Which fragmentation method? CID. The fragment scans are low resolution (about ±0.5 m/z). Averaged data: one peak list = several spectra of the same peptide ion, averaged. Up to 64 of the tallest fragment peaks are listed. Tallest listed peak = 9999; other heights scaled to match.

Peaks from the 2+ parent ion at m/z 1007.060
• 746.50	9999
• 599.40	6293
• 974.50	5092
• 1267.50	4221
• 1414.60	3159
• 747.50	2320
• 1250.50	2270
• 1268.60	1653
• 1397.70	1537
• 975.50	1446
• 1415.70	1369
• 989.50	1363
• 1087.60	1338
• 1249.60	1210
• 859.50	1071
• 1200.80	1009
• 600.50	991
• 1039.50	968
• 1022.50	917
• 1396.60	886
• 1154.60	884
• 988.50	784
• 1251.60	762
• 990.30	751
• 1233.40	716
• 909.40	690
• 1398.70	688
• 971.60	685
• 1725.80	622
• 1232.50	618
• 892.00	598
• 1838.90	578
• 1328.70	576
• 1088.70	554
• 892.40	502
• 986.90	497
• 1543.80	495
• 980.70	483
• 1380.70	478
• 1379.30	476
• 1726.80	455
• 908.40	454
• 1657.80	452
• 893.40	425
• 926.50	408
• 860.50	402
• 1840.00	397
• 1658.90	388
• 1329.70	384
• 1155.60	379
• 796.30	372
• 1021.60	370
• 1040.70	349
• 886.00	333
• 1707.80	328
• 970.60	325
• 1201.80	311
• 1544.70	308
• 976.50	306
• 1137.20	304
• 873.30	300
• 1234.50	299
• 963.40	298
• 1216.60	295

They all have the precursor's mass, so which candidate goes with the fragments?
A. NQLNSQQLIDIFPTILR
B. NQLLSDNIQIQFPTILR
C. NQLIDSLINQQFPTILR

Selected: A, NQLNSQQLIDIFPTILR.

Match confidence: 99%
Fragment annotation: [(599.40, "y5"), (600.50, "y5 M+1"), (746.50, "y6"), (747.50, "y6 M+1"), (796.30, "b7-17"), (859.50, "y7"), (860.50, "y7 M+1"), (886.00, "y15^2"), (908.40, "b8-18"), (909.40, "b8-17"), (926.50, "b8"), (974.50, "y8"), (975.50, "y8 M+1"), (1021.60, "b9-18"), (1022.50, "b9-17"), (1039.50, "b9"), (1040.70, "b9 M+1"), (1087.60, "y9"), (1088.70, "y9 M+1"), (1154.60, "b10"), (1155.60, "b10 M+1"), (1200.80, "y10"), (1201.80, "y10 M+1"), (1249.60, "b11-18"), (1250.50, "b11-17"), (1251.60, "b11-17 M+1"), (1267.50, "b11"), (1268.60, "b11 M+1"), (1328.70, "y11"), (1329.70, "y11 M+1"), (1396.60, "b12-18"), (1397.70, "b12-17"), (1398.70, "b12-17 M+1"), (1414.60, "b12"), (1415.70, "b12 M+1"), (1543.80, "y13"), (1544.70, "y13 M+1"), (1657.80, "y14"), (1658.90, "y14 M+1"), (1707.80, "b15-18"), (1725.80, "b15"), (1726.80, "b15 M+1"), (1838.90, "b16"), (1840.00, "b16 M+1")]